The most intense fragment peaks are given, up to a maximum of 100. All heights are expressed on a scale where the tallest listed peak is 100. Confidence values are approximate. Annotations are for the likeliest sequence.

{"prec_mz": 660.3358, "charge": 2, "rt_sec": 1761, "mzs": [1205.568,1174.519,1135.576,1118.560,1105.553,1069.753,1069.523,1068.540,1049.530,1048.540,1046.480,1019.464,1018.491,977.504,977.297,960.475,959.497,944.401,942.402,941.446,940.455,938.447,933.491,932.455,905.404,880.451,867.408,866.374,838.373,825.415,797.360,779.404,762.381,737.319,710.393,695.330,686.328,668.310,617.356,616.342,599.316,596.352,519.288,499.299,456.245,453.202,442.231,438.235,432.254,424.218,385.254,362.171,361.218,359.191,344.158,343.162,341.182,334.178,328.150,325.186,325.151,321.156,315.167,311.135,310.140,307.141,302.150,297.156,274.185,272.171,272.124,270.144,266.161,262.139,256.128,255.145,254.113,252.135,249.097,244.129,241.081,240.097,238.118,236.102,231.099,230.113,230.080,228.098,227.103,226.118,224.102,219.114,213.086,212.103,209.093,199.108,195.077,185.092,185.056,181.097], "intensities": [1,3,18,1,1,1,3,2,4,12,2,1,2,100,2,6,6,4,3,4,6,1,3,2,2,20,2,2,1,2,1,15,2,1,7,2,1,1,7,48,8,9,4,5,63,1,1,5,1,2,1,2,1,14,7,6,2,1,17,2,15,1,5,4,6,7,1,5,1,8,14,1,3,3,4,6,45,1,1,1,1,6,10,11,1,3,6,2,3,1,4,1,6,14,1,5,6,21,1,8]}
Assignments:
y2 +VR 274.19
y3 +S 361.22
y4 +A 432.25
y5 +S 519.29
y6 +P 616.34
y7 +Y 779.40
y8 +T 880.45
y9 +P 977.50
y10 +A 1048.54
y11 +S 1135.58
b2 +SP 185.09
b3 +S 272.12
b4 +A 343.16
b11 1046.48
y6-NH3 599.32
y7-NH3 762.38
y9-H2O 959.50
y9-NH3 960.48
b3-H2O 254.11
b4-H2O 325.15
b10-H2O 941.45
a3 244.13
a4 315.17
internal-PT-H2O 181.10
internal-PT 199.11
internal-PSA-H2O 238.12
internal-APT-H2O 252.14
internal-PSA 256.13
internal-APT 270.14
internal-PTY-H2O 344.16
internal-PTY 362.17
internal-PSASV 442.23
Possible identities:
1. SPSAPTYPSASVR (secure)
Mods: none
Chemical formula: C57H90N16O20
Calculated monoisotopic mass: 1318.6517 Da
Share of listed intensity explained: 56%
Bonds covered: 10 of 12
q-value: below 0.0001
Protein match: Flagellar attachment zone protein 1 conserved domain-containing protein (LMXM_25_1060, E9AXI5)
Position in protein: 764-776

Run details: The specimen is from Leishmania mexicana MHOM/GT/2001/U1103. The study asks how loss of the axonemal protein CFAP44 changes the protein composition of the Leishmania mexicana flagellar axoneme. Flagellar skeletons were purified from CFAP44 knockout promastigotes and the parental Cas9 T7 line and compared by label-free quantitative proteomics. The sample: strain: MHOM/GT/2001/U1103 Cas9 T7; material: flagellar skeletons (axonemes) of promastigotes; genotype: parental (Cas9 T7); extract: detergent- and salt-insoluble flagellar skeleton fraction. Peptides were generated by digestion with trypsin. Instrument and fragmentation method: Q Exactive, HCD.